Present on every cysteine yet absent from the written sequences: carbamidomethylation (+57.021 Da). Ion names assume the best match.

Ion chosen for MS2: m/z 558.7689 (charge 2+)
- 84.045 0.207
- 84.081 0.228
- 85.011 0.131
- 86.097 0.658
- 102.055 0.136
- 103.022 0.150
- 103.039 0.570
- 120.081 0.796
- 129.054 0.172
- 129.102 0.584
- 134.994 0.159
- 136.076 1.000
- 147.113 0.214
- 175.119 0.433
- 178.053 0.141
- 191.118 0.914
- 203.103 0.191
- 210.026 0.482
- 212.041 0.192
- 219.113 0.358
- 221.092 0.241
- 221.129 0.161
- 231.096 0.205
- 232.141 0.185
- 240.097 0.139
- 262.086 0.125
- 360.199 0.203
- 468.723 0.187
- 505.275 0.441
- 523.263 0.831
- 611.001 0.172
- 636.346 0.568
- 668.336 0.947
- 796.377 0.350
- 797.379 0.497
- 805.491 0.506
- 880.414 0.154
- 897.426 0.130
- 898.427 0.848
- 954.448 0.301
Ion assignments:
175.119 → y1
505.275 → y4
668.336 → y5
797.379 → y6
898.427 → y7
219.113 → b2
880.414 → y7-H2O
191.118 → a2
203.103 → int TE-CO
231.096 → int TE
84.045 → Imm-E-H2O
102.055 → Imm-E
120.081 → Imm-F
136.076 → Imm-Y
Putative peptide: AFTEYTQTR
Match confidence: 99%
Mods: none | Calculated monoisotopic mass: 1115.5247 Da | Precursor error: -1.3 ppm | Matched intensity: 48% | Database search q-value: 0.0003 | Protein match: Kynurenine 3-monooxygenase (BNA4, P38169) | Position in protein: 351-359 | Species: Saccharomyces cerevisiae | Measured neutral mass: 1115.523 Da | Residues the ladder does not order: A1-F2, T6-T8

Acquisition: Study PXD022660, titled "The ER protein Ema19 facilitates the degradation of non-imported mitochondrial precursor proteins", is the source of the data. The study's record names Chlamydomonas reinhardtii and Saccharomyces cerevisiae. The peptides result from digestion with trypsin. The mass spectrometer used for acquisition was Q Exactive HF. Charge deconvolution was applied to those fragments whose charge was readable.